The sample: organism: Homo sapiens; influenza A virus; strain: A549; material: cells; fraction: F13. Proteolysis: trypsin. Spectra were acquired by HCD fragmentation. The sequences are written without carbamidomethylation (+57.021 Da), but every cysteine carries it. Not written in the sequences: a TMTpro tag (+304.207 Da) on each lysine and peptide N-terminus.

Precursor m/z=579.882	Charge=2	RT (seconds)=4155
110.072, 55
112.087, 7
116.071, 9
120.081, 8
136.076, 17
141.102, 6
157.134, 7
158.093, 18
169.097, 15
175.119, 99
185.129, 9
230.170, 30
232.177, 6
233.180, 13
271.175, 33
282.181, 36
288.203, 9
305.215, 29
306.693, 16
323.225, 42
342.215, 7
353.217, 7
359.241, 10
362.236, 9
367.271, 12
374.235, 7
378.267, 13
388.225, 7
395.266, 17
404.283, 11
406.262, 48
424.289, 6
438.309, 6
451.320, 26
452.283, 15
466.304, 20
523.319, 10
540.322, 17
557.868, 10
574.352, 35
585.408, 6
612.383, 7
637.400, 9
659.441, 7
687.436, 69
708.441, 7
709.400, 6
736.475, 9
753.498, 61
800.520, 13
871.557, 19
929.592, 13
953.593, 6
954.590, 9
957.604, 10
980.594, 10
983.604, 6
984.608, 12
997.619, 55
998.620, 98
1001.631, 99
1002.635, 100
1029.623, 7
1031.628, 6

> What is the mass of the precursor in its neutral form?
It comes to 1157.749 Da, via (m/z − 1.00728) × 2.

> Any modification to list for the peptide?
No modifications to list.

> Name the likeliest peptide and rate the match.
1. TPALIALR (99%)

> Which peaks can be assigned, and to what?
175.119 = y1 | 288.203 = y2 | 359.241 = y3 | 585.408 = y5 | 753.498 = y7 | 406.262 = b1 | 574.352 = b3 | 687.436 = b4 | 800.520 = b5 | 871.557 = b6 | 158.093 = y1-NH3 | 271.175 = y2-NH3 | 342.215 = y3-NH3 | 736.475 = y7-NH3 | 378.267 = a1 | 659.441 = a4 | 282.181 = int(PAL) | 395.266 = int(PALI) | 466.304 = int(PALIA) | 112.087 = immonium R-NH3 | 305.215 = cleaved tag

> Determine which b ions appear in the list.
b1, b3, b4, b5 and b6.

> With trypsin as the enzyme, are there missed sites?
No, none.

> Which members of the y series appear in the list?
y1, y2, y3, y5 and y7.

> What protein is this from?
Aldo-keto reductase family 1 member C1 (AKR1C1, Q04828, Homo sapiens), residues 251 to 258; it is shared, with other genes numbering 3.